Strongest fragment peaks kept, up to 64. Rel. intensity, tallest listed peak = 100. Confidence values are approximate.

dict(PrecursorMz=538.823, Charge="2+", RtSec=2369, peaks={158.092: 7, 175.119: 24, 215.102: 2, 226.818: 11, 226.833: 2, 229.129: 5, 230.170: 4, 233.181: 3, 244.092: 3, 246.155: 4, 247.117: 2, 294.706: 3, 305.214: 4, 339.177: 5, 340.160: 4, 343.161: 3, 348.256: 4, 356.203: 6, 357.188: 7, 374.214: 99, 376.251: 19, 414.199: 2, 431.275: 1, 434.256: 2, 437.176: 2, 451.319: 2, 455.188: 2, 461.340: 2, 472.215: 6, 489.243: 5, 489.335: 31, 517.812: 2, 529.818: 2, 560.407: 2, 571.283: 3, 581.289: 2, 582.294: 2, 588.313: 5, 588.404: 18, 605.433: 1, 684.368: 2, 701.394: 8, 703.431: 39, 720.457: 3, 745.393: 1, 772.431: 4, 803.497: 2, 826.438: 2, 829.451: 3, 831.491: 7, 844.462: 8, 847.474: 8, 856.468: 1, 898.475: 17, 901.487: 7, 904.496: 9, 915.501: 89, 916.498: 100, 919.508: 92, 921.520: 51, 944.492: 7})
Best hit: (+304.21)-AIVDQAR 99%
Formula: C40[13C]7H82N12[15N]2O14
Theoretical neutral mass: 1075.6310 Da
Cleavages seen: 6 of 6
What each peak is: 158.092 [y1-NH3+]; 175.119 [y1+]; 229.129 [y2-NH3+]; 246.155 [y2+]; 305.214 [cleaved tag]; 343.161 [int VDQ]; 348.256 [a1+]; 356.203 [y3-H2O+]; 357.188 [y3-NH3+]; 374.214 [y3+]; 376.251 [b1+]; 414.199 [int VDQA]; 461.340 [a2+]; 472.215 [y4-NH3+]; 489.243 [y4+]; 489.335 [b2+]; 529.818 [prec-H2O++]; 560.407 [a3+]; 571.283 [y5-NH3+]; 588.313 [y5+]; 588.404 [b3+]; 684.368 [y6-NH3+]; 701.394 [y6+]; 703.431 [b4+]; 803.497 [a5+]; 831.491 [b5+]

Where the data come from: Proteins were cut into peptides with trypsin. Note that the instrument was Orbitrap Fusion Lumos.